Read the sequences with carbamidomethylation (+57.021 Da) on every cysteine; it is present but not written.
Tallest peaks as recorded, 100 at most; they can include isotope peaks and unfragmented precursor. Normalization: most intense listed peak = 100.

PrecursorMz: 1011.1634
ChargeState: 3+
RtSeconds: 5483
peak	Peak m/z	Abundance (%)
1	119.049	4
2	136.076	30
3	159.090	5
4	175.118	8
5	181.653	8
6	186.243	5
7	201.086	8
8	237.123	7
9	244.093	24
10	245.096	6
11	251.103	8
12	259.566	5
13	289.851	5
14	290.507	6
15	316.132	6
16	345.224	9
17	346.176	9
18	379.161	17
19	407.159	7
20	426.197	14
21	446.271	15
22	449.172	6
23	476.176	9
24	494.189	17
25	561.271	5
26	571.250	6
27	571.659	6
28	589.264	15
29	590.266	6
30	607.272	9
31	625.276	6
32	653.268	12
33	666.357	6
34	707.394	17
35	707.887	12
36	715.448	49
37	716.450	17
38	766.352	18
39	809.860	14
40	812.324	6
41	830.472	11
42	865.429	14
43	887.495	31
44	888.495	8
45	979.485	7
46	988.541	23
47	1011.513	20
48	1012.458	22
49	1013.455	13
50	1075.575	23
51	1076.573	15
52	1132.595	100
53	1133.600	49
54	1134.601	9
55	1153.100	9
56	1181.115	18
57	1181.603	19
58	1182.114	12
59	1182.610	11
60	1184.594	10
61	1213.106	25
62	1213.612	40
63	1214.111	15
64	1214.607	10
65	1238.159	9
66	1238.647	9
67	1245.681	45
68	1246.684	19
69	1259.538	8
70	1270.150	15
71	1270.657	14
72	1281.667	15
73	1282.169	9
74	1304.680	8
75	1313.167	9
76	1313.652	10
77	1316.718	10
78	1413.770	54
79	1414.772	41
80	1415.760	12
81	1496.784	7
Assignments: 175.118 y1+ +R; 345.224 y3+ +GL; 446.271 y4+ +T; 715.448 y7+ +GIV; 830.472 y8+ +D; 887.495 y9+ +G; 988.541 y10+ +T; 1075.575 y11+ +S; 1132.595 y12+ +G; 1245.681 y13+ +L; 1316.718 y14+ +A; 1413.770 y15+ +P; 707.394 y15++; 1184.594 y24++; 1213.106 y25++ +G; 1313.167 y27++ +SL; 244.093 b3+ +AGD; 407.159 b4+ +Y; 494.189 b5+ +S; 607.272 b6+ +L; 1259.538 b13+; 809.860 b16++ +IVM[Oxidation]; 1181.115 y25-CH4SO++; 476.176 b5-H2O+; 589.264 b6-H2O+; 379.161 a4+; 245.096 internal M[Oxidation]P; 251.103 internal YS; 316.132 internal M[Oxidation]PA; 136.076 imm. Y; 590.266 b6-H2O+ isotope; 716.450 y7+ isotope; 888.495 y9+ isotope; 1076.573 y11+ isotope; 1133.600 y12+ isotope; 1134.601 y12+ 2nd isotope; 1213.612 y25++ isotope; 1214.111 y25++ 2nd isotope; 1214.607 y25++ 3rd isotope; 1246.684 y13+ isotope; 1414.772 y15+ isotope
Suggested sequence: AGDYSLGGEQSGHIVM[Oxidation]PALGSTGDGIVTGLR, probability 99%
Theoretical neutral mass: 3030.4717 Da | Backbone bonds with an ion: 18 of 30 | Protein match: Phosphoglucosamine mutase (glmM, P9WN41) | Neutral mass: 3030.468 Da

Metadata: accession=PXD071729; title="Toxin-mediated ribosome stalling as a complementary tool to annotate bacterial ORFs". Sample: Mycobacterium tuberculosis H37Rv. The digest was prepared with trypsin. Instrument for these spectra: Orbitrap Eclipse.